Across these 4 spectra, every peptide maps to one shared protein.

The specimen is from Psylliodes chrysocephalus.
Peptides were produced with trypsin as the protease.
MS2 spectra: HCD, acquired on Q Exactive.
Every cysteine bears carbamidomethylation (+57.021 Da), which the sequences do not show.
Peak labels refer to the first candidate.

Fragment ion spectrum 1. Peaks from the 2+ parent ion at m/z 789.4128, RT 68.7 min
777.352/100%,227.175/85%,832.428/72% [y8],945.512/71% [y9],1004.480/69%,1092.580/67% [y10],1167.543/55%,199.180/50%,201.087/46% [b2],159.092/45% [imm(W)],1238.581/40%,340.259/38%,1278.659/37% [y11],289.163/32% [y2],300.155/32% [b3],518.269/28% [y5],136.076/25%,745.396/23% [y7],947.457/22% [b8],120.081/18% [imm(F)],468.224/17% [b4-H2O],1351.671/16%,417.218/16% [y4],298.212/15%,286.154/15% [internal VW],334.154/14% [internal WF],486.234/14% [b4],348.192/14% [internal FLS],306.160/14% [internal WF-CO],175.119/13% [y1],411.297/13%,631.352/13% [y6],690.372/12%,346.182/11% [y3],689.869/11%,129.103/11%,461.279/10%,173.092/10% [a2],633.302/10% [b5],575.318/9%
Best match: EAVWFLSNITAGNR
Confidence: 90%

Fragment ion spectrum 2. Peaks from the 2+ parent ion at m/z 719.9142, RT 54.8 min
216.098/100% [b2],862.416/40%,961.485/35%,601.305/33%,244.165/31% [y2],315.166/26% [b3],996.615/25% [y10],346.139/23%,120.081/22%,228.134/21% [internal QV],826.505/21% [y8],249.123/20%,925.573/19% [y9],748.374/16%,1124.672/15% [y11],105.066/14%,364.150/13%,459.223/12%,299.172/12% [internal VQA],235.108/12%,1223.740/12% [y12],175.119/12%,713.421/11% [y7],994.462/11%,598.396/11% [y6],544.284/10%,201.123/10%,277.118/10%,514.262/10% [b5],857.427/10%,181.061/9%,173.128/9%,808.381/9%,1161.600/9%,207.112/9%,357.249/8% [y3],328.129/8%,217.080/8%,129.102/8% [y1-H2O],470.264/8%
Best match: SQVQAVIDAGLLPK
Confidence: 99%
Likely also present: EFSIVNFGPNASR, charge 2, m/z 719.36; its peaks: y1 175.119, b2 277.118, b3 364.150, y5 544.284, y6 601.305, y7 748.374, y8 862.416, y9 961.485, y11 1161.600

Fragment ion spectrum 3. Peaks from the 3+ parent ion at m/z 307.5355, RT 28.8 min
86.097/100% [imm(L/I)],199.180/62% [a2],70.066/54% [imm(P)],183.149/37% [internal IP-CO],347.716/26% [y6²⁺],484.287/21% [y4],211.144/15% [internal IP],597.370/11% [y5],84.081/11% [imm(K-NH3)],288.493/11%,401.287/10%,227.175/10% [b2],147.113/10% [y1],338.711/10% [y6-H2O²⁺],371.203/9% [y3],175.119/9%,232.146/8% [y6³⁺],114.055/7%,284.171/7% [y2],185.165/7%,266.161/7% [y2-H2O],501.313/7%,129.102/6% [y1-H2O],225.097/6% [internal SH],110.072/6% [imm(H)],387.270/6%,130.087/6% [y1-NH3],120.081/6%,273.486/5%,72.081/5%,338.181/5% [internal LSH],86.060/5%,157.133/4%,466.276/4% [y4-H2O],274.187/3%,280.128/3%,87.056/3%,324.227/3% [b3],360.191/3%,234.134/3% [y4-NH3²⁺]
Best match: LIPLLSHK
Confidence: 99%

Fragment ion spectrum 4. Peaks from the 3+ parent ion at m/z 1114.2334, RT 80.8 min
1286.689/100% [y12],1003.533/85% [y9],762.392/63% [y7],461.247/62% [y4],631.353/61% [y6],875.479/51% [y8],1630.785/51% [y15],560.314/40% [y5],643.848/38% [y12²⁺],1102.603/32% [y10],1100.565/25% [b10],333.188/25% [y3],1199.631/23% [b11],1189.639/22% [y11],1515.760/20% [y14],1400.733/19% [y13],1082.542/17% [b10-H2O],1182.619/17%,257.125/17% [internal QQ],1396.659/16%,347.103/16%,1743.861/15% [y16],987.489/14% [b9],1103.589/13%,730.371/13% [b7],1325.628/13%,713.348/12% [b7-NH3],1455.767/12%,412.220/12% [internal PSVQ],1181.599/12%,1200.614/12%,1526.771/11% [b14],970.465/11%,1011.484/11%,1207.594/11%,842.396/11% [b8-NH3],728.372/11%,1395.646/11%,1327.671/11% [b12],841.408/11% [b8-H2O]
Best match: SLSNTNLEQLVQQAAIDDNPSVQLMAVQSAR
Confidence: 99%

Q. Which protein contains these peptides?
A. Importin subunit alpha (PSYICH_LOCUS13684, A0A9P0GFE4).

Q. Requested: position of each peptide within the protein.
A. SLSNTNLEQLVQQAAIDDNPSVQLMAVQSAR (63-93), LIPLLSHK (286-293), EAVWFLSNITAGNR (342-355), SQVQAVIDAGLLPK (356-369).

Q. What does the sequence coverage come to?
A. 13% (67 of 516 residues).